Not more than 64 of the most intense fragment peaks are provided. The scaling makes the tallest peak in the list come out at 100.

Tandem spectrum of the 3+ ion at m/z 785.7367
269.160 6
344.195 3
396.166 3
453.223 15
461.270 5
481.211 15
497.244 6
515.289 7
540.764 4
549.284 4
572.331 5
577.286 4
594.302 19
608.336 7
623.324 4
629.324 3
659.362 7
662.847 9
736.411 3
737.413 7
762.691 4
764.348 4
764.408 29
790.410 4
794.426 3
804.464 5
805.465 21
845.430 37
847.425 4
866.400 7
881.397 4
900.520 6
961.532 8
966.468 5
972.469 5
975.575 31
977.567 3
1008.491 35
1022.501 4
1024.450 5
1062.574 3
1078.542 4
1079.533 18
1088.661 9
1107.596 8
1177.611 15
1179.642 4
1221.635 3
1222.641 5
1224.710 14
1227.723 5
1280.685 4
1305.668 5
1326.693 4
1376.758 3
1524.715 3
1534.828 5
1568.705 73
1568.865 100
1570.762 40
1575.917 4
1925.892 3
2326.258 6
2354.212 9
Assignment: VLVTGKTAEYDVAYGESHLFR (good, 90%)
Modifications: none
Chemical formula: C107H163N27O33
Calculated mass: 2354.1907 Da
Matched intensity: 28%
Backbone bonds with an ion: 8 of 20
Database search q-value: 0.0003
Protein's organism: Homo sapiens
Residues whose order the peaks leave open: V1-V3, T4-Y10, G15-E16, H18-R21
What each peak is:
269.160 6 unknown
344.195 3 unknown
396.166 3 unknown
453.223 15 unknown
461.270 5 unknown
481.211 15 unknown
497.244 6 unknown
515.289 7 unknown
540.764 4 unknown
549.284 4 unknown
572.331 5 y4
577.286 4 unknown
594.302 19 unknown
608.336 7 unknown
623.324 4 unknown
629.324 3 unknown
659.362 7 y5
662.847 9 unknown
736.411 3 unknown
737.413 7 unknown
762.691 4 unknown
764.348 4 unknown
764.408 29 unknown
790.410 4 unknown
794.426 3 unknown
804.464 5 unknown
805.465 21 unknown
845.430 37 y7
847.425 4 unknown
866.400 7 unknown
881.397 4 unknown
900.520 6 unknown
961.532 8 unknown
966.468 5 unknown
972.469 5 unknown
975.575 31 unknown
977.567 3 unknown
1008.491 35 y8
1022.501 4 y18^2
1024.450 5 unknown
1062.574 3 b10
1078.542 4 unknown
1079.533 18 y9
1088.661 9 unknown
1107.596 8 unknown
1177.611 15 b11
1179.642 4 unknown
1221.635 3 unknown
1222.641 5 unknown
1224.710 14 unknown
1227.723 5 unknown
1280.685 4 unknown
1305.668 5 unknown
1326.693 4 unknown
1376.758 3 unknown
1524.715 3 unknown
1534.828 5 unknown
1568.705 73 y13-17
1568.865 100 unknown
1570.762 40 unknown
1575.917 4 unknown
1925.892 3 y17-17
2326.258 6 unknown
2354.212 9 unknown

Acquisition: The biological source of the sample is Homo sapiens. Digest: trypsin. Data acquired on timsTOF Pro. Multiply charged fragments may be listed at their singly charged m/z, since the data were charge-deconvoluted.